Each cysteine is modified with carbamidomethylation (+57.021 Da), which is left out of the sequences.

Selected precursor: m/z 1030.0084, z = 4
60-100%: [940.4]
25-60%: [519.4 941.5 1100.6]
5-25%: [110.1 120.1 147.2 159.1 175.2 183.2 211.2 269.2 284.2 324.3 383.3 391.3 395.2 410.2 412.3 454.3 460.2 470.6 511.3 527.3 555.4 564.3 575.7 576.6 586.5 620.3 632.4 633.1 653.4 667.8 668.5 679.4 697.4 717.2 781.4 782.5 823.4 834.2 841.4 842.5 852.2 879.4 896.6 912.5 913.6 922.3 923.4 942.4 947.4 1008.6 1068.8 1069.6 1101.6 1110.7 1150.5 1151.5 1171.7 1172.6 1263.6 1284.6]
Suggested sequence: HSGQTWSGVPIIAANM(+15.99)DTVGTFEM(+15.99)AQALAGFDILTAVHK - 99%
Mods: oxidation on M16 and oxidation on M24
Formula: C182H282N48O57S2
Monoisotopic mass: 4116.0085 Da
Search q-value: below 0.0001
Neutral mass: 4116.004 Da
Order taken from the database: H1-Q4, S7-G8, A14-M16, D17-V19, G20-A27, G30-F31
Identified fragments:
147.2,y1
284.2,y2
383.3,y3
454.3,y4
555.4,y5
668.5,y6
781.4,y7
896.6,y8
1100.6,y10
1171.7,y11
586.5,y11 2+
1284.6,y12
1068.8,y20 2+
410.2,b4
511.3,b5
697.4,b6
841.4,b8
940.4,b9
519.4,b10 2+
1150.5,b11
1263.6,b12
632.4,b12 2+
667.8,b13 2+
834.2,b16 2+
679.4,b6-H2O
823.4,b8-H2O
912.5,a9
110.1,Imm-H
120.1,Imm-F
159.1,Imm-W
941.5,b9 M+1
1101.6,y10 M+1
1151.5,b11 M+1

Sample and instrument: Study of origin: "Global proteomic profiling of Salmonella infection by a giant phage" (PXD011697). The biological material was derived from Salmonella phage SPN3US. Recorded for this sample: material: cells; medium: M9CA medium with glucose. Enzymatic digestion was performed using trypsin. Recorded on Orbitrap Fusion Lumos. Expect fragment mass errors of up to 0.5 m/z.